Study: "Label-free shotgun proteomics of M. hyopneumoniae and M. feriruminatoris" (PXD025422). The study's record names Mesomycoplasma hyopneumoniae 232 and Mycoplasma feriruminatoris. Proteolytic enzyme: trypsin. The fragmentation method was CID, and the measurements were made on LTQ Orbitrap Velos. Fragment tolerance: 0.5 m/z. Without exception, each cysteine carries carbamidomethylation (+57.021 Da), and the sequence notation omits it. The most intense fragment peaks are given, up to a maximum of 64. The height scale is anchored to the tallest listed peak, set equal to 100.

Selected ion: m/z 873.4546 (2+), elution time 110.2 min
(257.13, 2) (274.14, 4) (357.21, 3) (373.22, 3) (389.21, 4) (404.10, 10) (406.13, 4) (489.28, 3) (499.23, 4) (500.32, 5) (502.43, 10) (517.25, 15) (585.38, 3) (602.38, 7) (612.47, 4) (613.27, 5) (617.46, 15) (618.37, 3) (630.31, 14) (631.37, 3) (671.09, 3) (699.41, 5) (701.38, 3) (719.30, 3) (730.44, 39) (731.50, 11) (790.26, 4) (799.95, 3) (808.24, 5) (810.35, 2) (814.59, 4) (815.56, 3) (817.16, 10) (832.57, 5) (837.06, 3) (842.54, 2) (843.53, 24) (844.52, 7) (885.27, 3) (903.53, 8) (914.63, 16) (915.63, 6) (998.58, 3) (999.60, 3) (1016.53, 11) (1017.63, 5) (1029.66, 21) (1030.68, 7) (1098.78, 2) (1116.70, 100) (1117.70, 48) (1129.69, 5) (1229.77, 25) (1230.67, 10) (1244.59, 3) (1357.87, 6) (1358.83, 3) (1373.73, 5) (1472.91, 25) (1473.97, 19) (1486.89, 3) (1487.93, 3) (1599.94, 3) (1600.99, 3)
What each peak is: 373.22 -> y3 | 502.43 -> y4 | 617.46 -> y5 | 730.44 -> y6 | 843.53 -> y7 | 914.63 -> y8 | 1029.66 -> y9 | 1116.70 -> y10 | 1229.77 -> y11 | 1357.87 -> y12 | 1472.91 -> y13 | 817.16 -> y14++ | 274.14 -> b2 | 389.21 -> b3 | 517.25 -> b4 | 630.31 -> b5 | 903.53 -> b8 | 1016.53 -> b9 | 1129.69 -> b10 | 1244.59 -> b11 | 1373.73 -> b12 | 1486.89 -> b13 | 1599.94 -> b14 | 1098.78 -> y10-H2O | 257.13 -> b2-NH3 | 499.23 -> b4-H2O | 500.32 -> b4-NH3 | 612.47 -> b5-H2O | 613.27 -> b5-NH3 | 699.41 -> b6-H2O | 998.58 -> b9-H2O | 999.60 -> b9-NH3 | 489.28 -> a4 | 602.38 -> a5 | 618.37 -> y5 13C | 631.37 -> b5 13C | 731.50 -> y6 13C | 844.52 -> y7 13C | 915.63 -> y8 13C | 1017.63 -> b9 13C | 1030.68 -> y9 13C | 1117.70 -> y10 13C | 1230.67 -> y11 13C | 1358.83 -> y12 13C | 1473.97 -> y13 13C | 1487.93 -> b13 13C | 1600.99 -> b14 13C
Putative peptide: ICDQISDAILDEILK
Conf.: confident
Modified residues: only the fixed ones
Molecular formula: C75H128N18O27S
Calculated mass: 1744.8917 Da
Intensity explained: 89%
Bond coverage: 14 of 14
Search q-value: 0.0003
Source protein: Methionine adenosyltransferase (metK, Q600K5)
Taxon: Mesomycoplasma hyopneumoniae
Measured neutral mass: 1744.895 Da
Order not fixed by the main ion series: none